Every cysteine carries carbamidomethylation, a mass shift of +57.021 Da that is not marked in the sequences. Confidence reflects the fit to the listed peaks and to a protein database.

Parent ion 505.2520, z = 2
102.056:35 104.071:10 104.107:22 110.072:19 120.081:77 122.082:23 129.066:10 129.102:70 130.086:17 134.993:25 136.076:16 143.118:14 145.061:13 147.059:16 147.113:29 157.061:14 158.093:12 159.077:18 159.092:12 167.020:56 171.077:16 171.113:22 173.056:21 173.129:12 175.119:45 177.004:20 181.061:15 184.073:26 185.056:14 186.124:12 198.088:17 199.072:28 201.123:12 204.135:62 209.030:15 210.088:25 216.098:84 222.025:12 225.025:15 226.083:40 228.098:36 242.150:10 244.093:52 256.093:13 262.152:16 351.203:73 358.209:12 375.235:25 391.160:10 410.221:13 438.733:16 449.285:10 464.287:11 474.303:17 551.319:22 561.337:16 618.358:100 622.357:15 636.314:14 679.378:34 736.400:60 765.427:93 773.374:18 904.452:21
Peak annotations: {"147.113": "y1 +K", "204.135": "y2 +G", "351.203": "y3 +F", "464.287": "y4 +I", "551.319": "y5 +S", "622.357": "y6 +A", "679.378": "y7 +G", "736.400": "y8 +G", "173.056": "b2 +DG", "129.102": "y1-H2O", "130.086": "y1-NH3", "186.124": "y2-H2O", "410.221": "y9-H2O++", "438.733": "y10-H2O++", "256.093": "b3-H2O", "145.061": "a2", "198.088": "int(GTG-H2O)", "216.098": "int(GTG)", "120.081": "Imm-F"}
Sequence: DGTGGASIFGK
ID confidence: near certain, 99%
Modifications: none
Elemental formula: C43H68N12O16
Mass error: +1.8 ppm
Explained intensity: 38%
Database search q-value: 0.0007
Residues the ladder does not order: D1-G2
Likely co-fragmented peptide: NEFGSVISR, 2+, precursor 504.76. Ions: y1 175.119, b2 244.093, y2 262.152, y3 375.235, b3 391.160, y4 474.303, y5 561.337, y6 618.358, y7 765.427

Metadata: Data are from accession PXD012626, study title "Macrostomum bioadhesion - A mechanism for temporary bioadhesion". This one is from Macrostomum lignano. Sample conditions: strain: DV1. Digestion of the proteins employed trypsin. Which instrument and fragmentation? Q Exactive and HCD.